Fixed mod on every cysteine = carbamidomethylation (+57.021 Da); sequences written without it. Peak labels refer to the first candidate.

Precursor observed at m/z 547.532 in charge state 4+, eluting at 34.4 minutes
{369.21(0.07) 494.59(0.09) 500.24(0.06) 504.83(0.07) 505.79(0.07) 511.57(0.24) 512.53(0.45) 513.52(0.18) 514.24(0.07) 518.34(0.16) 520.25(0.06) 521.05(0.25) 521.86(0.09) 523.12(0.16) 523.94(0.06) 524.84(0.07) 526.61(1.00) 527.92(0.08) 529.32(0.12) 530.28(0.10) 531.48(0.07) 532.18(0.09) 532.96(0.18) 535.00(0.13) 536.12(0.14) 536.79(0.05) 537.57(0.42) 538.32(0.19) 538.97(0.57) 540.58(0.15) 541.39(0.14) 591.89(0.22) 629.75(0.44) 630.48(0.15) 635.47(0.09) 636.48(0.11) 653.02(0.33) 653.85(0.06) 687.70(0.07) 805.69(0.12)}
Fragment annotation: none
Match: no confident match
Observed mass: 2186.099 Da

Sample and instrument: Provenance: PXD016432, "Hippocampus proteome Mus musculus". Source organism: Mus musculus. Proteolytic enzyme: trypsin. Run on Orbitrap Fusion ETD, fragmented with CID. The fragment scans are low resolution (about ±0.5 m/z).